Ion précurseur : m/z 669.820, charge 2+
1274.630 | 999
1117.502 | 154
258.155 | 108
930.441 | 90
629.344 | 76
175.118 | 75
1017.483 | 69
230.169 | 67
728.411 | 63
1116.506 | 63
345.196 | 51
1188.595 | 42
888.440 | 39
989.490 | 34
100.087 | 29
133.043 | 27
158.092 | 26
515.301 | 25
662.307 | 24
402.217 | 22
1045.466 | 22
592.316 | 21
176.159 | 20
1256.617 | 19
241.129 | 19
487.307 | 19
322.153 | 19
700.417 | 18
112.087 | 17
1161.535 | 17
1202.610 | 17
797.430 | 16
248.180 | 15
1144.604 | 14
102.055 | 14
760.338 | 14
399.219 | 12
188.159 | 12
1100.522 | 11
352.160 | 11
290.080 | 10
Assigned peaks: 102.06 = imm E; 112.09 = imm R-NH3; 133.04 = imm C(cam); 158.09 = y1-NH3; 175.12 = y1; 230.17 = tag ion; 258.16 = y2-CH4SO; 322.15 = y2; 345.20 = b1; 402.22 = b2; 487.31 = a3; 515.30 = b3; 629.34 = b4; 700.42 = a5; 728.41 = b5; 760.34 = y6-CH4SO; 888.44 = b6; 930.44 = y8-CH4SO; 989.49 = a7; 1017.48 = b7; 1100.52 = b8-CH4SO
Candidate: [TMT6plex]-DGLNVC[Carbamidomethyl]EM[Oxidation]R, very high
Chemical formula: C50[13C]4H92N15[15N]O19S2
Calculated mass: 1337.6271 Da
Species: Nematostella vectensis
Residues whose order the peaks leave open: none

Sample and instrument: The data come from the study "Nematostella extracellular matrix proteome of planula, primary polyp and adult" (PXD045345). Organism: Nematostella vectensis. Conditions of this sample: material: decellularized mesoglea (extracellular matrix). Digestion protease: trypsin. Instrument = Q Exactive.